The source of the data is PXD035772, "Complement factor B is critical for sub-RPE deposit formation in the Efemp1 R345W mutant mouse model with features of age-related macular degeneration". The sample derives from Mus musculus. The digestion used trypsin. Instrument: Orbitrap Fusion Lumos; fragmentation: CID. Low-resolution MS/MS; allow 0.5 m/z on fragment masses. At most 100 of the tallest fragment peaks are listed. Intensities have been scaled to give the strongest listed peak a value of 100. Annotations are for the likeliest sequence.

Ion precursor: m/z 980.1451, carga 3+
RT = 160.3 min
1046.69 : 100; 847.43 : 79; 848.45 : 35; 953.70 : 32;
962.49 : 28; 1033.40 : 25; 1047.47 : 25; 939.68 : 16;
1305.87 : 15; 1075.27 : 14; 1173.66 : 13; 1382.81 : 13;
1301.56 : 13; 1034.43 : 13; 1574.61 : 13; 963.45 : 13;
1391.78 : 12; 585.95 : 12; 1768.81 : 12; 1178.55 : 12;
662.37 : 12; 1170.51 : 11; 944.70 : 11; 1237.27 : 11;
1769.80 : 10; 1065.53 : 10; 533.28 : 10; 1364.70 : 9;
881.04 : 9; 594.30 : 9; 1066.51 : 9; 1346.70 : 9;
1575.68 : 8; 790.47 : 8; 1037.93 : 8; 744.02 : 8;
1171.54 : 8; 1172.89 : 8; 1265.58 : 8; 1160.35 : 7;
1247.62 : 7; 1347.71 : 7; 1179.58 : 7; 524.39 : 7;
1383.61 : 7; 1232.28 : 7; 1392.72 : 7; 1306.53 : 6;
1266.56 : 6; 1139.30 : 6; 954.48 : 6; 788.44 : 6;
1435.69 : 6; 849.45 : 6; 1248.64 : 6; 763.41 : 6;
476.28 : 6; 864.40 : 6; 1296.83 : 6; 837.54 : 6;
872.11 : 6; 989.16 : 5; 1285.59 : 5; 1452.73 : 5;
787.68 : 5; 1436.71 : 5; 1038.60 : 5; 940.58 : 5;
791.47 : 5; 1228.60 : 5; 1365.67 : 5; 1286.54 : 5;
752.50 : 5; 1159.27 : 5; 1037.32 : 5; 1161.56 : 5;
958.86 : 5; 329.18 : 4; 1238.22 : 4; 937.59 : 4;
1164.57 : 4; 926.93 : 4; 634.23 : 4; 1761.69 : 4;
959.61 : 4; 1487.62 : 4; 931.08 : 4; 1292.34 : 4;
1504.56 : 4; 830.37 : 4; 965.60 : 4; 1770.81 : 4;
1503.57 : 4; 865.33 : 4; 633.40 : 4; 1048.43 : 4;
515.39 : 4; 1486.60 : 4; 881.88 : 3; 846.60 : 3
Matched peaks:
b1 329.18
b2 476.28
b3 533.28
y10(2+) 585.95
y4 594.30
b4 662.37
y12(2+) 752.50
b5 763.41
y6 790.47
y6 isotope 791.47
y7-NH3 830.37
y14(2+) 837.54
y7 847.43
y7 isotope 848.45
b6 864.40
b6 isotope 865.33
y15(2+) 881.04
y16(2+) 937.59
b15-H2O(2+) 944.70
b15(2+) 953.70
y8 962.49
y8 isotope 963.45
b16(2+) 989.16
y9 1033.40
y9 isotope 1034.43
b17(2+) 1046.69
b8 1065.53
b18(2+) 1075.27
y10 1170.51
y10 isotope 1171.54
b9 1178.55
b9 isotope 1179.58
b21(2+) 1237.27
b10-H2O 1247.62
b10 1265.58
b10 isotope 1266.56
y11 1285.59
y11 isotope 1286.54
b22(2+) 1301.56
y23(2+) 1305.87
b11-H2O 1346.70
b11 1364.70
b11 isotope 1365.67
b23(2+) 1382.81
b12 1435.69
b12 isotope 1436.71
y12-NH3 1486.60
y12-NH3 isotope 1487.62
y12 1503.57
y12 isotope 1504.56
y13 1574.61
y13 isotope 1575.68
b14 1768.81
b14 isotope 1769.80
Interpretation: [TMT6plex]-VFGETTNSLSVAW[Dioxidation]DHADGPVQQYR [fairly confident, 90%]
Mods: a TMT 6/10/11-plex tag on the N-terminus and dioxidation on W13; Molecular formula: C126[13C]4H193N34[15N]O43; Precursor mass error: +1.3 ppm; Intensity explained: 70%; Bonds covered: 21 of 23; Protein: Collagen alpha-1(XII) chain (Col12a1, Q60847); Protein's organism: Mus musculus; Observed mass: 2937.413 Da